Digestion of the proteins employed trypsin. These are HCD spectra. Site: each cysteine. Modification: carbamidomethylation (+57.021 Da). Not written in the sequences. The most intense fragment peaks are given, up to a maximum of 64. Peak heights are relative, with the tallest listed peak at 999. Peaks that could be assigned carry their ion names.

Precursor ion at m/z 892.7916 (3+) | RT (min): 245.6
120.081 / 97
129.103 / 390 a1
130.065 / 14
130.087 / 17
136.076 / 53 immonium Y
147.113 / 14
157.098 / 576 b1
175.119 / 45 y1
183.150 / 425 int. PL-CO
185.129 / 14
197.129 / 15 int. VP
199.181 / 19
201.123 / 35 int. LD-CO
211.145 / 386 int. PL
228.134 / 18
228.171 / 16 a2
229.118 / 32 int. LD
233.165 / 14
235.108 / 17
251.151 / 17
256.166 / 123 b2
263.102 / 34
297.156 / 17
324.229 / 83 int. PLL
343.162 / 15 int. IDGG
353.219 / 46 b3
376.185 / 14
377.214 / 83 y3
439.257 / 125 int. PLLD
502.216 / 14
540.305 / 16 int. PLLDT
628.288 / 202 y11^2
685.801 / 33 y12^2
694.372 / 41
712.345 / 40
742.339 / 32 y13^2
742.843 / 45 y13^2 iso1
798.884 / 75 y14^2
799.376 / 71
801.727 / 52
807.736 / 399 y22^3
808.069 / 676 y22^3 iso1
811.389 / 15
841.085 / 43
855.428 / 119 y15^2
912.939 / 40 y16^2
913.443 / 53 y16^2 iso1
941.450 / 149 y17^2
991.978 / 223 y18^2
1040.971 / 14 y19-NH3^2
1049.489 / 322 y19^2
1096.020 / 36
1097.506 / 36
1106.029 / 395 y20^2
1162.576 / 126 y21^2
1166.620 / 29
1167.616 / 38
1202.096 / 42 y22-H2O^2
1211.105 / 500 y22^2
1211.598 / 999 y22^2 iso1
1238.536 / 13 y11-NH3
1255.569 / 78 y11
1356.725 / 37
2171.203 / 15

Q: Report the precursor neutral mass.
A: Applying (m/z − 1.00728) × 3 yields 2675.353 Da.

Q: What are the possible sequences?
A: (+43.01)-LVPLLDTGDIIIDGGNSEYRDTTR
Probability: 99%